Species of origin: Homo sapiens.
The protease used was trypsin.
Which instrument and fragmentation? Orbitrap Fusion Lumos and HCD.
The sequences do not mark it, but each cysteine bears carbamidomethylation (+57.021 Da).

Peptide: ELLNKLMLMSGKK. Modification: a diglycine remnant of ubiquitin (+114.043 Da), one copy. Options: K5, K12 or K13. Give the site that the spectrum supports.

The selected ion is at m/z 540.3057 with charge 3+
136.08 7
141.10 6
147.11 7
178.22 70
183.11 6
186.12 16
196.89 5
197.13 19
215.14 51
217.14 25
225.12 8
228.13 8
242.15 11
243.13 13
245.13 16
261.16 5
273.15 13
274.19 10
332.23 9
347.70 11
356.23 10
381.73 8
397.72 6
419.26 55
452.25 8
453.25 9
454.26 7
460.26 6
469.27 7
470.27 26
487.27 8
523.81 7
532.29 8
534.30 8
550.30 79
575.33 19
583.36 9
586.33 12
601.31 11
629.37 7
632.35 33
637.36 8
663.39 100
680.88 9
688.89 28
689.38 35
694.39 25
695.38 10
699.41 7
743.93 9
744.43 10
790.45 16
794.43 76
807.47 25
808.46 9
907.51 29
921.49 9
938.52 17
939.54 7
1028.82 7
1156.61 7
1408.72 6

The site turns out to be K5: ELLNK[GG]LMLMSGKK. Putting the modification on K5 matches y5 at 550.30, y6 at 663.39 and y7 at 794.43; putting it on K12 does not. The ion evidence from y5 at 550.30, y6 at 663.39 and y7 at 794.43 matches a modified K5 and not a modification on K13.

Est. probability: 99%
Annotated peaks: 147.11 (y1), 186.12 (internal GK), 215.14 (a2), 217.14 (internal LM-CO), 225.12 (b2-H2O), 228.13 (internal LN), 243.13 (b2), 245.13 (internal LM), 273.15 (internal SGK), 332.23 (y3), 347.70 (b5-H2O 2+), 356.23 (internal K[GG]L), 397.72 (y7 2+), 419.26 (y4), 452.25 (b4-H2O), 454.26 (y8 2+), 470.27 (internal LNK[GG]), 532.29 (y5-H2O), 534.30 (prec-H2O 3+), 550.30 (y5), 575.33 (y9 2+), 583.36 (internal LLNK[GG]), 601.31 (internal NK[GG]LM), 632.35 (y10 2+), 663.39 (y6), 688.89 (y11 2+), 694.39 (b5-H2O), 794.43 (y7), 807.47 (b6-H2O), 808.46 (b6-NH3), 907.51 (y8), 938.52 (b7-H2O)